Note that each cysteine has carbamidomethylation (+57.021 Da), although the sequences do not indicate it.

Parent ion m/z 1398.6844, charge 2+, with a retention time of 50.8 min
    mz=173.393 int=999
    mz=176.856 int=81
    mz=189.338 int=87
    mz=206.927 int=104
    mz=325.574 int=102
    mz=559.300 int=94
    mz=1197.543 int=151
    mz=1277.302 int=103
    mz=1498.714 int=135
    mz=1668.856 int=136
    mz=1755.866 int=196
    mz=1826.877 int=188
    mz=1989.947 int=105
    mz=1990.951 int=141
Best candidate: TLTFNMVYASGLTSLSQEMGAFASAAK (low)
Precursor neutral mass: 2795.354 Da
Peak labels: 1197.543 -> y12 | 1498.714 -> y15 | 1668.856 -> y17 | 1755.866 -> y18 | 1826.877 -> y19 | 1989.947 -> y20 | 1990.951 -> y20+i

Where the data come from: The sample originates from Ferrimicrobium acidiphilum DSM 19497. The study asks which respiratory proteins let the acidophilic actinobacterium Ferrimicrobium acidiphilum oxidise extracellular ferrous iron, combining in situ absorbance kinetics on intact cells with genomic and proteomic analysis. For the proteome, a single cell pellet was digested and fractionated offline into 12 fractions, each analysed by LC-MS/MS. Sample conditions: run type: fraction series; strain: DSM 19497; material: cells; fraction: basic reverse phase fraction 09. Digestion: trypsin. MS2 spectra: HCD, acquired on Orbitrap Fusion.